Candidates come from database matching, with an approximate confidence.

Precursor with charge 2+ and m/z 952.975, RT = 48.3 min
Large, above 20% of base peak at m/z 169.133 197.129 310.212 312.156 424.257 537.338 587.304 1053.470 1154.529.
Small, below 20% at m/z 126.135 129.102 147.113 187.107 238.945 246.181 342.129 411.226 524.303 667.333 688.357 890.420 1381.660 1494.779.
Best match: N[Deamidated]VPVINITYDSTPEDVK [99%]
Mods: deamidation on N1
Molecular formula: C84H133N19O31
Calculated mass: 1903.9415 Da
Explained intensity: 94%
Order not fixed by the main ion series: N1-P3, N6-I7, D10-S11, P13-D15
Interpreted peaks: y1-H2O 129.102 | y1 147.113 | int VP-CO 169.133 | a2 187.107 | int VP 197.129 | y2 246.181 | int PVI 310.212 | b3 312.156 | int PED 342.129 | b4 411.226 | int PVIN 424.257 | b5 524.303 | int PVINI 537.338 | y5 587.304 | y6 688.357 | y8 890.420 | y9 1053.470 | y10 1154.529 | y12 1381.660

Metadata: Organism of origin: Homo sapiens. Dissociation method: HCD.